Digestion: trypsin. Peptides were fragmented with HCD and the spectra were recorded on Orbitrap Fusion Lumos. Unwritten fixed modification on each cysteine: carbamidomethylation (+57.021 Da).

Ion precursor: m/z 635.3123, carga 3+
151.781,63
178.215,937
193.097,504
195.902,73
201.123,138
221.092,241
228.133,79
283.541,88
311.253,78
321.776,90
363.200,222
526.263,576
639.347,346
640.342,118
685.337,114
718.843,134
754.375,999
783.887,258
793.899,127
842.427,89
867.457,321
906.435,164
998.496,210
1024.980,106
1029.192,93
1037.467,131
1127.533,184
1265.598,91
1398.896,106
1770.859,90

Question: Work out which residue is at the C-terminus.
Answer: Arginine, written R.

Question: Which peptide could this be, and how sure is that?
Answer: GYVQSK[GG]EMIDIYSTR (almost certain, 99%)

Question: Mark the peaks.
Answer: 193.097 = a2, 221.092 = b2, 228.133 = internal VQ, 363.200 = y3, 526.263 = y4, 639.347 = y5, 685.337 = y10^2, 754.375 = y6, 783.887 = y12-18^2, 842.427 = y13^2, 867.457 = y7, 906.435 = b7, 998.496 = y8, 1037.467 = b8, 1127.533 = y9, 1265.598 = b10

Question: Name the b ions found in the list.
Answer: b2, b7, b8 and b10.

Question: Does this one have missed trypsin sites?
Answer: None present.

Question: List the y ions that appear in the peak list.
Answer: y3, y4, y5, y6, y7, y8, y9, y10 and y13.

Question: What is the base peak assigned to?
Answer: m/z 754.375 is assigned as y6, that is, the last 6 residues (DIYSTR), charge 1+.